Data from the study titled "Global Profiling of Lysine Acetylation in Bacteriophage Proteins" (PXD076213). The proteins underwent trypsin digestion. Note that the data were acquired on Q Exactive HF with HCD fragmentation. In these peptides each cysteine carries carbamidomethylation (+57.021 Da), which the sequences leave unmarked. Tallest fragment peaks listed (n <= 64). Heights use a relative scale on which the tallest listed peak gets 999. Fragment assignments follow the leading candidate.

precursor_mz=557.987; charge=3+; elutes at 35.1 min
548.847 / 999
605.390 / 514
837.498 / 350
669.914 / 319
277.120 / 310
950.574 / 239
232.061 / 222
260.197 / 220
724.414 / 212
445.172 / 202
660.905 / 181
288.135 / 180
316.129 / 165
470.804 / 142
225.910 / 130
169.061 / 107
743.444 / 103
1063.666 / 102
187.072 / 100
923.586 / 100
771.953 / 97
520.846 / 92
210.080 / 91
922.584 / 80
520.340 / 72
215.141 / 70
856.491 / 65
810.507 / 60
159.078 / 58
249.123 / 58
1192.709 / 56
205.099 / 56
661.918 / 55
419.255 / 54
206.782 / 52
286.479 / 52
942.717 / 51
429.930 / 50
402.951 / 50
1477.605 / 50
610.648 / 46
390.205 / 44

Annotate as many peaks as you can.
y2 260.197; y8(2+) 470.804; y9(2+) 520.340; y10(2+) 548.847; y11(2+) 605.390; y12(2+) 669.914; y13(2+) 743.444; y14(2+) 771.953; b2 187.072; y8-H2O 922.584; y12-H2O(2+) 660.905; b2-H2O 169.061; b3-H2O 316.129; b4-H2O 445.172; a2 159.078; GF internal 205.099; FE-CO internal 249.123; FE internal 277.120; FEL internal 390.205; y9(2+) iso1 520.846

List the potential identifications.
EGFELGVSRPQVIIK
Reliability: almost certain, 99%

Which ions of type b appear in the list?
b2.

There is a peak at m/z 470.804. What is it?
What appears at m/z 470.804 is y8(2+), namely the last 8 residues (SRPQVIIK), charge 2+.

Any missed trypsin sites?
No site was missed.